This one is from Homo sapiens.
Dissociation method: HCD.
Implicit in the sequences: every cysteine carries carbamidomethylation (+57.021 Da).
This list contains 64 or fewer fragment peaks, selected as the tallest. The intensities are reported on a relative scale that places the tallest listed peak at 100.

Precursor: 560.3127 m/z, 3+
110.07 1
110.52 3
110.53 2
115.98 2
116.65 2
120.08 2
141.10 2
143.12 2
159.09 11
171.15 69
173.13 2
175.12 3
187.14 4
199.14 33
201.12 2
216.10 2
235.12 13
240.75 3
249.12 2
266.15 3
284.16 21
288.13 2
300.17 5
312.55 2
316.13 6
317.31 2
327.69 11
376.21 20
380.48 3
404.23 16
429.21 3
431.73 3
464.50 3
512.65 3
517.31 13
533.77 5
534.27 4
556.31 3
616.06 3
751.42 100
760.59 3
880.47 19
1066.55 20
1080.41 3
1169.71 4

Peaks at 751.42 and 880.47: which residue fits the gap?
The difference is 129.05, which corresponds to glutamate (E), residue mass 129.04.

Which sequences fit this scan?
VVLSTLWEPHITQR [0.99]

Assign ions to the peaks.
110.07 [imm. H] | 159.09 [imm. W] | 171.15 [a2] | 173.13 [int. LS-CO] | 175.12 [y1] | 199.14 [b2] | 201.12 [int. LS] | 235.12 [int. PH] | 288.13 [int. WE-CO] | 300.17 [int. LW] | 316.13 [int. WE] | 327.69 [y5^2] | 376.21 [y6^2] | 404.23 [y3] | 429.21 [int. LWE] | 431.73 [y7-H2O^2] | 517.31 [y4] | 533.77 [y8^2] | 751.42 [y6] | 880.47 [y7] | 1066.55 [y8]